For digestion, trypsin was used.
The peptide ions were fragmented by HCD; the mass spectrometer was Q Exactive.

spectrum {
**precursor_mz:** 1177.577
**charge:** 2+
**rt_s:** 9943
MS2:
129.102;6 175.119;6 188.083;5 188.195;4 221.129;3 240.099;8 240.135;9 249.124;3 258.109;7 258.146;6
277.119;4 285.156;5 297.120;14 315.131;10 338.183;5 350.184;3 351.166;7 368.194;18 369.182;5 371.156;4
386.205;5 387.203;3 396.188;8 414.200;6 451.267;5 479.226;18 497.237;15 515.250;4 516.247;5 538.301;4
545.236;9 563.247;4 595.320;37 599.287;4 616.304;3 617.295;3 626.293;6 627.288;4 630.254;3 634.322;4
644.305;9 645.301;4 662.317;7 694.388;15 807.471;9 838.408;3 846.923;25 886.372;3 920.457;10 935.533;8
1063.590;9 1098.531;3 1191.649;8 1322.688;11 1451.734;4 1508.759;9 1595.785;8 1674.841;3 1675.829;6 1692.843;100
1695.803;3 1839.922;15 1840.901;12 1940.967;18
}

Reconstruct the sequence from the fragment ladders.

The precursor sits at m/z 1177.577 with charge 2+, so the neutral mass is 2353.139 Da.

y series, read from the C-terminus, starting from water plus a proton (19.018):
y1 175.119: +156.101 = R
y2 338.183: +163.064 = Y
y3 451.267: +113.084 = L/I
y4 538.301: +87.034 = S
y5 595.320: +57.019 = G
y6 694.388: +99.068 = V
y7 807.471: +113.083 = L/I
y8 935.533: +128.062 = Q
y9 1063.590: +128.057 = Q
y10 1191.649: +128.059 = Q
y11 1322.688: +131.039 = M
y12 1451.734: +129.046 = E
y13 1508.759: +57.025 = G
y14 1595.785: +87.026 = S
y15 1692.843: +97.058 = P
y16 1839.922: +147.079 = F
y17 1940.967: +101.045 = T
The whole peptide (MH+) lies 413.18 above the last y ion, matching a stretch that the mass alone does not identify

b ladder as read from the N-terminus, with a proton (1.007) as the base:
b2 258.109: +257.102 = perhaps A + W, or C(+57.02) + P, or E + Q (order unknown)
b3 315.131: +57.022 = G
b4 414.200: +99.069 = V
b5 515.250: +101.050 = T
b6 662.317: +147.067 = F

These singly charged ions give only part of the sequence: {257.102}GVTFPSGEMQQQLVGSLYR. Any L could be I.

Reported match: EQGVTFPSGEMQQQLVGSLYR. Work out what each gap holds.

EQ weighs 257.101, for the gap of 257.102.
Whole peptide: calculated 2353.137 Da, measured 2353.139.

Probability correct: 0.99
Marked peaks:
1692.843	y15+
595.320	y5+
846.923	y15++
1940.967	y17+
694.388	y6+
497.237	b5-H2O+
1839.922	y16+
297.120	b3-H2O+
1322.688	y11+
920.457	y16++
315.131	b3+
644.305	b6-H2O+
1063.590	y9+
1508.759	y13+
240.135	internal-GVT-H2O
807.471	y7+
240.099	b2-H2O+
1191.649	y10+
935.533	y8+
396.188	b4-H2O+
1595.785	y14+
662.317	b6+
258.109	b2+
258.146	internal-GVT
175.119	y1+
1675.829	y15-NH3+
414.200	b4+
338.183	y2+
285.156	internal-QGV
386.205	a4+
451.267	y3+
1451.734	y12+
634.322	a6+
515.250	b5+
538.301	y4+
371.156	internal-PSGE
838.408	y15-NH3++
249.124	internal-TF
630.254	internal-PSGEMQ
221.129	internal-TF-CO
1674.841	y15-H2O+